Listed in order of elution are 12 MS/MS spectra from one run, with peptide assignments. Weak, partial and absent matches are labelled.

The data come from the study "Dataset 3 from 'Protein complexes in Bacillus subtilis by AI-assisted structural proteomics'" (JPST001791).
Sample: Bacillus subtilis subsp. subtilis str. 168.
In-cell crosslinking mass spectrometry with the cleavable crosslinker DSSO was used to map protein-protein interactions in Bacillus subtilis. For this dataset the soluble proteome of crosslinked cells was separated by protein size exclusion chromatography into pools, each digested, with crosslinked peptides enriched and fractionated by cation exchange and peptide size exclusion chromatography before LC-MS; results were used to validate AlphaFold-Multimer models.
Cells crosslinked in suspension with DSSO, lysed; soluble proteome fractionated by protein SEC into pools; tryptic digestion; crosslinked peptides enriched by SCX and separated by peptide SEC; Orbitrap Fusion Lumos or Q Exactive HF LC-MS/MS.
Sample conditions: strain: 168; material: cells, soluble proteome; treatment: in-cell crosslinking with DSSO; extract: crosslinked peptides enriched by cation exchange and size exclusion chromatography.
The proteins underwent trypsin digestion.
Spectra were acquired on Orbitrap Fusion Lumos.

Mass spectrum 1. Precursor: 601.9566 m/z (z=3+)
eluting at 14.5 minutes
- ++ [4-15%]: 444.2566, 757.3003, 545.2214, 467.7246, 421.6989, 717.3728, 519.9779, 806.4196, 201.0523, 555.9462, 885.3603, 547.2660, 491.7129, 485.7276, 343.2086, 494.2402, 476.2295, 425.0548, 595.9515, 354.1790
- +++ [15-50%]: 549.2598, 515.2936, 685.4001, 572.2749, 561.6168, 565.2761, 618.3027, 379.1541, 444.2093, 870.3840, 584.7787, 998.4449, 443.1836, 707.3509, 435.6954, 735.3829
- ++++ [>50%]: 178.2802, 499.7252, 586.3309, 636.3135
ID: no reliable match

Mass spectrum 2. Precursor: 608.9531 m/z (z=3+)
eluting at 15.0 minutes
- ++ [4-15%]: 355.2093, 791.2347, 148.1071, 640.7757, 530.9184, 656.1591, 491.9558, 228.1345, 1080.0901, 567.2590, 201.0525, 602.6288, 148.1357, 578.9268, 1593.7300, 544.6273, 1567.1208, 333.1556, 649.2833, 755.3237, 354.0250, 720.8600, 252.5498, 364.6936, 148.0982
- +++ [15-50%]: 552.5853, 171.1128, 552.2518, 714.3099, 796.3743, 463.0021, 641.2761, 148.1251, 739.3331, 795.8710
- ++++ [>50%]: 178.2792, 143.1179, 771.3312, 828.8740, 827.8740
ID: AVLNFM[Oxidation]SMM[Oxidation]ENAVHAK
How sure: 45%
Also possible: AVLNFM[Oxidation]SM[Oxidation]MENAVHAK [40%]; AVLNFMSM[Oxidation]M[Oxidation]ENAVHAK [5%]
Too few site-determining ions to place the modification firmly.
Species: Bacillus subtilis
Fragment assignments (top candidate):
143.1179  a2+
171.1128  b2+
355.2093  y3+
552.2518  y14+++
552.5853  y14+++ isotope
567.2590  y10++
640.7757  y11++
641.2761  y11++ isotope
714.3099  y12++
739.3331  y13-CH4SO++
771.3312  y13++
795.8710  y14-CH4SO++
796.3743  y14-CH4SO++ isotope
827.8740  y14++

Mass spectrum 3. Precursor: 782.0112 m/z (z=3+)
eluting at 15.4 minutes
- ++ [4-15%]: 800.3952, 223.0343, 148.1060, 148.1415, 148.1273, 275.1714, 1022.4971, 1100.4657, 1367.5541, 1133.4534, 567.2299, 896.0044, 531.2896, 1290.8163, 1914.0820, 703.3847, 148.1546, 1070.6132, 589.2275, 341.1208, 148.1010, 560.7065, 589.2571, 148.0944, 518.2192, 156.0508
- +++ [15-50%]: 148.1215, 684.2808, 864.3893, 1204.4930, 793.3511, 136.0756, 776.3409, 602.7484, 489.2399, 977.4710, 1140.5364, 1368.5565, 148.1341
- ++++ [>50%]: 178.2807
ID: EGNMSREEAEAYLADM[Oxidation]QQQK
How sure: 90%
Modifications: oxidation on M16
Species: Bacillus subtilis
Fragment assignments:
136.0756  imm. Y
275.1714  y2+
489.2399  y8++
531.2896  y4+
567.2299  b10++
602.7484  b11++
684.2808  b12++
776.3409  b14++
793.3511  y6+
800.3952  y7-CH4SO+
864.3893  y7+
977.4710  y8+
1133.4534  b10+
1140.5364  y9+
1204.4930  b11+
1367.5541  b12+
1368.5565  b12+ isotope

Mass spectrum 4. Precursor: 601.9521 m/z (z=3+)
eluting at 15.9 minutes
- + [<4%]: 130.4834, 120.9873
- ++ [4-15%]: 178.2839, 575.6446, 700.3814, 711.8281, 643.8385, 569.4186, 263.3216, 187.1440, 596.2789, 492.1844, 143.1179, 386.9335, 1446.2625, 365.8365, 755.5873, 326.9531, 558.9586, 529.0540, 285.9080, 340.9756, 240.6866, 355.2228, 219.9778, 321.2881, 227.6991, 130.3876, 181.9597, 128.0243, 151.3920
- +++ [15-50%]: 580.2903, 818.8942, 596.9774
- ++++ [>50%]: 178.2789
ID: GIDPDFHFVMYTAYK
How sure: 60%
Also possible: something else [40%]
Fragment assignments:
143.1179  a2+
580.2903  y9++
596.2789  prec-NH3+++

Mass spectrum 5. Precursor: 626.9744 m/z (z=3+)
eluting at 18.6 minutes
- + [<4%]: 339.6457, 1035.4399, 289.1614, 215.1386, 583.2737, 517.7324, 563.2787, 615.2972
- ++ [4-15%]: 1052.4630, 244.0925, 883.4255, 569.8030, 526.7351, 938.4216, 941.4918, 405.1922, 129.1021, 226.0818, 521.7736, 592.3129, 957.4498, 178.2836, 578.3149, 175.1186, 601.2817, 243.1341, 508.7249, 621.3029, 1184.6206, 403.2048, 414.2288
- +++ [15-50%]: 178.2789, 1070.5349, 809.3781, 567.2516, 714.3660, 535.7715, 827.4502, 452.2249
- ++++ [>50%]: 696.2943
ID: VKEDELINEIEDYNR
How sure: 98%
Modifications: none
Species: Bacillus subtilis
Fragment assignments:
175.1186  y1+
215.1386  internal-EL-CO
226.0818  internal-NE-H2O
243.1341  internal-EL
244.0925  internal-NE
289.1614  y2+
339.6457  y5-H2O++
405.1922  y6++
414.2288  b7++
452.2249  y3+
517.7324  y8-H2O++
526.7351  y8++
535.7715  b9++
567.2516  y4+
583.2737  y9++
592.3129  b10++
601.2817  b5+
621.3029  prec-NH3+++
696.2943  y5+
714.3660  b6+
809.3781  y6+
827.4502  b7+
938.4216  y7+
941.4918  b8+
1035.4399  y8-NH3+
1052.4630  y8+
1070.5349  b9+

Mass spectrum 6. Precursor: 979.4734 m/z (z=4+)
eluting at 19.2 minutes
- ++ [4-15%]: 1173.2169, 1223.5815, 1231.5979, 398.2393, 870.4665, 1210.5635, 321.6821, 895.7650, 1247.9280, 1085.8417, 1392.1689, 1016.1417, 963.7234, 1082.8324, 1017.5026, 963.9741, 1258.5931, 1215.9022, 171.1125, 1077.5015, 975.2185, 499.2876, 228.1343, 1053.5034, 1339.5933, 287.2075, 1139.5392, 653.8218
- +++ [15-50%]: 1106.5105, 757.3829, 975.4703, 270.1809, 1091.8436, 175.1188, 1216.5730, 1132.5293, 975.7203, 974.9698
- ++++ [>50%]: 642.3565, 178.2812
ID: LGVQTVAVDSYEHAPAM[Oxidation]QVAHNSYVVDM[Oxidation]LDPEQIR
How sure: 90%
Modifications: oxidation on M17 and oxidation on M28
Species: Bacillus subtilis
Fragment assignments:
171.1125  b2+
175.1188  y1+
228.1343  internal-VQ
270.1809  b3+
321.6821  y5++
398.2393  b4+
499.2876  b5+
642.3565  y5+
757.3829  y6+
870.4665  y7+
974.9698  prec-H2O++++
975.2185  prec-NH3++++
975.4703  prec-NH3++++ isotope
975.7203  prec-NH3++++ 2nd isotope
1017.5026  y8+
1053.5034  b29+++
1082.8324  y28+++
1091.8436  b30+++
1106.5105  y29+++
1132.5293  y9+
1139.5392  y30+++
1173.2169  y31+++
1215.9022  y32+++
1231.5979  y10+
1258.5931  y22++
1392.1689  b26++

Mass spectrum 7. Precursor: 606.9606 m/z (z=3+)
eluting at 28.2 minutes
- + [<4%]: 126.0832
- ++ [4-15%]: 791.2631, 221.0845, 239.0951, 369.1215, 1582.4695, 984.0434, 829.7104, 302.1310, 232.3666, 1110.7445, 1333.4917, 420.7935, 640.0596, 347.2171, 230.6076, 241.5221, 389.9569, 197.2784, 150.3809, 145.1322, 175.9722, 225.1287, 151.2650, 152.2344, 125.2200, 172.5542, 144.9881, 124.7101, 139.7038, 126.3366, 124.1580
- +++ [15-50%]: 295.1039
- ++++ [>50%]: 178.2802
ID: none found

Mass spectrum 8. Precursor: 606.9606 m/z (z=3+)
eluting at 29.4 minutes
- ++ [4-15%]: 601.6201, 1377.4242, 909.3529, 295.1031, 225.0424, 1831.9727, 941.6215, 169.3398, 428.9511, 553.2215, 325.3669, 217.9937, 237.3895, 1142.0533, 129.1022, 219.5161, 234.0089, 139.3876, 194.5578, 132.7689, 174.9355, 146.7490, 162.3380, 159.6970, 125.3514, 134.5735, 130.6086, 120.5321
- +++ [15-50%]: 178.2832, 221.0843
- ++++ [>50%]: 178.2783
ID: KGIC[+71.0371]QM[+15.9949]THTVPQNM[+15.9949]K
How sure: 45%
Also possible: something else [55%]
Fragment assignments:
129.1022  y1-H2O+

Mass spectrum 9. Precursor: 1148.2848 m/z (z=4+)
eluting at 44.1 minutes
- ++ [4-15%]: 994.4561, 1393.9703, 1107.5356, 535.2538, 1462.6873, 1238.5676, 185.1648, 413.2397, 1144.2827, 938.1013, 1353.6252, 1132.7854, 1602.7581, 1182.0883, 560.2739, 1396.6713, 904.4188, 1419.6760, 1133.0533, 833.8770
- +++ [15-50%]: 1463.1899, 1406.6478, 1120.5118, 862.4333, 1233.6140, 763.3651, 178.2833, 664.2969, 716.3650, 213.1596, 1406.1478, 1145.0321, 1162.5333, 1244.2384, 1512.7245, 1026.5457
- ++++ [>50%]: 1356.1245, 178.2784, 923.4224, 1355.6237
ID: VLEAM[+15.9949]GVDYIDESEVLTPADEEFHLNKNEYTVPFVC[+71.0371]GC[+71.0371]R
How sure: 90%
Species: Bacillus subtilis
Fragment assignments:
185.1648  a2+
213.1596  b2+
413.2397  b4+
535.2538  internal-KNEY
560.2739  b5+
716.3650  b7+
923.4224  y7+
994.4561  b9+
1107.5356  b10+
1355.6237  y22++
1356.1245  y22++ isotope
1406.1478  y23++
1406.6478  y23++ isotope
1462.6873  y24++
1463.1899  y24++ isotope
1602.7581  b15-CH4SO+

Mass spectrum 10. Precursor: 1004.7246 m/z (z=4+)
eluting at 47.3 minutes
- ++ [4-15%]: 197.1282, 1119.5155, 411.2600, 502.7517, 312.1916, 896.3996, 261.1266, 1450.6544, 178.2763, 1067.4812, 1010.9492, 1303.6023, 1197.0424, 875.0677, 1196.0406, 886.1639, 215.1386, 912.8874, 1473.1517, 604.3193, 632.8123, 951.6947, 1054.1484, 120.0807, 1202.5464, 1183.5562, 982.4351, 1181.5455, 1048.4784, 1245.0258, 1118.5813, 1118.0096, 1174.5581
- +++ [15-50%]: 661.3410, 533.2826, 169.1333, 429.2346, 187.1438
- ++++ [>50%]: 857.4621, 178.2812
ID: TIAIEEAEFGITSNM[+15.9949]VC[+71.0371]PGDIVGDM[+15.9949]KEASIEEARMR
How sure: 20%
Also possible: TIAIEEAEFGITSNMVC[+71.0371]PGDIVGDM[+15.9949]KEASIEEARM[+15.9949]R [15%]; TIAIEEAEFGITSNM[+15.9949]VC[+71.0371]PGDIVGDMKEASIEEARM[+15.9949]R [15%]; something else [50%]
Too few site-determining ions to place the modification firmly.
Fragment assignments (top candidate):
120.0807  imm. F
187.1438  a2+
197.1282  b2-H2O+
215.1386  b2+
1174.5581  y10-NH3+

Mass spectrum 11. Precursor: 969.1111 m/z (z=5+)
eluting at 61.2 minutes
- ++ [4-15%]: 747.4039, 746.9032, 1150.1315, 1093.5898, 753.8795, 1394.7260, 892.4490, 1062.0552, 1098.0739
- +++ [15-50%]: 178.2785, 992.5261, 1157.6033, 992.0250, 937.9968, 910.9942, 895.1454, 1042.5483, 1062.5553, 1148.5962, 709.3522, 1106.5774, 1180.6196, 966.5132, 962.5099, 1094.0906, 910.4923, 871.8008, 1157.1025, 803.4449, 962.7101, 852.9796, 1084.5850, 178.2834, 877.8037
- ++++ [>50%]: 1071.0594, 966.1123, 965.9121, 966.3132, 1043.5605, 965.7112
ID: unidentified

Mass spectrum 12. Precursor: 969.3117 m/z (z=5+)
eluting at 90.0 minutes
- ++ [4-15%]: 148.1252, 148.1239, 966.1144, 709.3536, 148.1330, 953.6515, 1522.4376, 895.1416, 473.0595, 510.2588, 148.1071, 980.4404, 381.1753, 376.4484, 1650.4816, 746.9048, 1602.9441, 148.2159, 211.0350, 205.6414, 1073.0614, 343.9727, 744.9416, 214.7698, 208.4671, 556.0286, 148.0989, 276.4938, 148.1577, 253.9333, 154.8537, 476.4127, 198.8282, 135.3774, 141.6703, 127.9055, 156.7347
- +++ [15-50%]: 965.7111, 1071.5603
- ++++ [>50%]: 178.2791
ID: none found